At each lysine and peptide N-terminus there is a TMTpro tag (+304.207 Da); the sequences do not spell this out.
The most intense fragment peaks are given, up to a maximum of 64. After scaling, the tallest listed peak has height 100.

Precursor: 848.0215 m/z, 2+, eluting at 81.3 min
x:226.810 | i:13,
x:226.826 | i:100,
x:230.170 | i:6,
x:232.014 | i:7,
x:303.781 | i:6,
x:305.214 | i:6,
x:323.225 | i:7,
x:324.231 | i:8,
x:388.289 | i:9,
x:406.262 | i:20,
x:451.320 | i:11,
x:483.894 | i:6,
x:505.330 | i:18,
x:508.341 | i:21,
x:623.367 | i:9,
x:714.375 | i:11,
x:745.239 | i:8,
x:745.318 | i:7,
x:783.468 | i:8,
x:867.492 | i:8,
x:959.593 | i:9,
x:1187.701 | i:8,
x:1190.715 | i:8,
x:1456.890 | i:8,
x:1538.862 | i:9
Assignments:
451.320,y1+
508.341,y2+
623.367,y3+
867.492,y5+
1190.715,y8+
406.262,b1+
505.330,b2+
959.593,b6+
1187.701,b8+
324.231,int. PII
305.214,intact tag
Assignment: TVPIIMIDGK
Assignment confidence: 0.99
Modified residues: only the fixed ones; Bonds covered: 7 of 9; Protein match: Glutaredoxin (AZI86_18650, A0A150WFY1); Position in protein: 57-66; Species: Bdellovibrio bacteriovorus; Precursor neutral mass: 1694.028 Da; Order taken from the database: P3-I5

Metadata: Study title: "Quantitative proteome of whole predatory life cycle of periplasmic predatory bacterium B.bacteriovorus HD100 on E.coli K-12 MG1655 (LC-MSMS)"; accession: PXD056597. Sampled organism(s): Bdellovibrio bacteriovorus HD100. The sample: strain: HD100 and K-12 MG1655; material: cell pellet; genotype: wild type; medium: Ca/HEPES buffer. The digest was prepared with trypsin. The instrument was Orbitrap Fusion Lumos.